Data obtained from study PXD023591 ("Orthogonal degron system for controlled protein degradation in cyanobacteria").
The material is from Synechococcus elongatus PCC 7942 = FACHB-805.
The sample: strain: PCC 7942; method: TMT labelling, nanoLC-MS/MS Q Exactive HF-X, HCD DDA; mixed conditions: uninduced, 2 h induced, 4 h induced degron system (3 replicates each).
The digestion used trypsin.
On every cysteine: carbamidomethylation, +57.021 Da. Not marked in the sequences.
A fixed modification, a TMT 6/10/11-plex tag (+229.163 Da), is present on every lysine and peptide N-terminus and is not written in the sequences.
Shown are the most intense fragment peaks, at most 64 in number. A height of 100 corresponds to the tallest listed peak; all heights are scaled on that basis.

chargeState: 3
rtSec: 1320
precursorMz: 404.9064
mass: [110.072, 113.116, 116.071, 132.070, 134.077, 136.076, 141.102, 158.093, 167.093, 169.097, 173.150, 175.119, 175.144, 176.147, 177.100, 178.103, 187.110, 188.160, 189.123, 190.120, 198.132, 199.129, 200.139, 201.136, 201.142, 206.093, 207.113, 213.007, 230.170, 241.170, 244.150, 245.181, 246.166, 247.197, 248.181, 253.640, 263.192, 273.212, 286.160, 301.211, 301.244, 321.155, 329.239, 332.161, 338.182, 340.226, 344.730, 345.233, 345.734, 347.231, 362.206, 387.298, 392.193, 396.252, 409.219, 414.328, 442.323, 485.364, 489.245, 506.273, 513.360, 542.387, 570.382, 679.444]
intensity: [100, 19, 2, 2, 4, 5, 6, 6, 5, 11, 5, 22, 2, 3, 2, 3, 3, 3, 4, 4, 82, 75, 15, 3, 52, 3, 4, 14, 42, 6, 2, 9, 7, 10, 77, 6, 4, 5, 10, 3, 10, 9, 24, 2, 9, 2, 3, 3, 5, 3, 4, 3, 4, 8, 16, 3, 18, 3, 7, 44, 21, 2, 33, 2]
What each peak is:
- 110.07: Imm-H
- 136.08: Imm-Y
- 158.09: y1-NH3+
- 175.12: y1+
- 230.17: whole tag
- 253.64: y4++
- 301.24: a1+
- 321.16: y2-NH3+
- 329.24: b1+
- 332.16: PAY internal
- 338.18: y2+
- 392.19: y3-NH3+
- 409.22: y3+
- 414.33: a2+
- 442.32: b2+
- 485.36: a3+
- 489.25: y4-NH3+
- 506.27: y4+
- 513.36: b3+
- 542.39: a4+
- 570.38: b4+
Suggested sequence: VLAGHPAYR [almost certain, 99%]
Modifications: only the fixed ones
Formula: C53[13C]4H90N15[15N]O13
Calculated monoisotopic mass: 1211.6978 Da
Precursor mass error: -0.3 ppm
Matched intensity: 44%
Backbone bonds with an ion: 8 of 8
Source protein: Iron-regulated ABC transporter ATPase subunit SufC (Synpcc7942_1736, Q31MF3)
Measured neutral mass: 1211.697 Da